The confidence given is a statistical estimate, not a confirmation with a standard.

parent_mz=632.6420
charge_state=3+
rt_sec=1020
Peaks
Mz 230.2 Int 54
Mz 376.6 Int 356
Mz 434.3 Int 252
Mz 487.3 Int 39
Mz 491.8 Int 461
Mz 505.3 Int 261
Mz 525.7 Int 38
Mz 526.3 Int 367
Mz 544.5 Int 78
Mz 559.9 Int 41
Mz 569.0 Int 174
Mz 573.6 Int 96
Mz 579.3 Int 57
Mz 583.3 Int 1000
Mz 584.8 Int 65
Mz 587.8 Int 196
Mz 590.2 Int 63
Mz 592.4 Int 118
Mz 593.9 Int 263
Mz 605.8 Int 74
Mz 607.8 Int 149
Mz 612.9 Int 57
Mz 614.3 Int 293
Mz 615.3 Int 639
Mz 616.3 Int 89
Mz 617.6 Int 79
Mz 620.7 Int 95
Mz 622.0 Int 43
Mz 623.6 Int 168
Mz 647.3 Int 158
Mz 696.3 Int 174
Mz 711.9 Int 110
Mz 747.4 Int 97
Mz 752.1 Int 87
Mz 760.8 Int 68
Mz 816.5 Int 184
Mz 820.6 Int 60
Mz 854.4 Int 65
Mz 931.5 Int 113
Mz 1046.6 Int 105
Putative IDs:
#1 [+229.1629]-VGASAHDDS[+79.9663]LEEK[+229.1629] [0.99]
Chemical formula: C71[13C]8H129N18[15N]2O31P
Calculated mass: 1894.9079 Da
Error: -2.0 ppm
Explained intensity: 53%
Bonds covered: 8 of 12
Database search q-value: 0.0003
Protein match: Structure-specific endonuclease subunit SLX4 (SLX4, Q8IY92)
Neutral mass: 1894.904 Da
Residues the ladder does not order: V1-S4, L10-E11
Marked peaks: b6^2+ at 376.6, b7^2+ at 434.3, y2-H2O at 487.3, b8^2+ at 491.8, y2 at 505.3, b9-H3PO4^2+ or b4-H2O at 526.3, b4 at 544.5, y8-H3PO4^2+ at 592.4, b5 at 615.3, b5 13C at 616.3, b11-H3PO4^2+ at 647.3, b11^2+ at 696.3, b12-H3PO4^2+ or y10-NH3^2+ at 711.9, y4 at 747.4, b12^2+ at 760.8, y5-H3PO4 at 816.5, y6-H3PO4 at 931.5, y7-H3PO4 at 1046.6

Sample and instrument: Biological source: Homo sapiens. Recorded for this sample: strain: HEK293T; material: cells; extract: phosphopeptide enrichment (Fe-NTA); fraction: 5. Proteins were digested with trypsin. MS2 spectra: CID, acquired on Orbitrap Fusion Lumos. Expect fragment mass errors of up to 0.5 m/z.